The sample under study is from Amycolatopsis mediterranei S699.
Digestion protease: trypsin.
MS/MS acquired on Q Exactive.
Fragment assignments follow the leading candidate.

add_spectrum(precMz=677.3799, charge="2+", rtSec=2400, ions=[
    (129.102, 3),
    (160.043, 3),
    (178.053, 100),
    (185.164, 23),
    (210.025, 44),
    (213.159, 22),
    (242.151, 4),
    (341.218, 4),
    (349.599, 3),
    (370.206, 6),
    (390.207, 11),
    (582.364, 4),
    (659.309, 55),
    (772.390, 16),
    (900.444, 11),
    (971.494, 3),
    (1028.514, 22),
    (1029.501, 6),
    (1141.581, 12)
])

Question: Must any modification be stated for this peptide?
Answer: No, nothing to report.

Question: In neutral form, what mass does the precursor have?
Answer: Result 1352.745 Da; calc: (m/z − 1.00728) × 2.

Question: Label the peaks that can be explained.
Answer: y7 659.309, a2 185.164, y11 1028.514, b2 213.159, y8 772.390, y12 1141.581, y4 390.207, y9 900.444, internal LGAQ 370.206, b6 582.364, internal QL 242.151, y10 971.494

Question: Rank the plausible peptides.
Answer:
1) VLLGAQLPGDSGAR	near certain, 99%

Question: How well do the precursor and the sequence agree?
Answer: theoretical_mz=677.3779; error=+3.0 ppm.

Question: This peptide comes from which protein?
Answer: Amino acid adenylation and esterase domain-containing protein (RAM_32015, A0A9R0UBJ5), residues 876 to 889.

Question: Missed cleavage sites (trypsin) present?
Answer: There are none.

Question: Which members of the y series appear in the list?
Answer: y4, y7, y8, y9, y10, y11 and y12.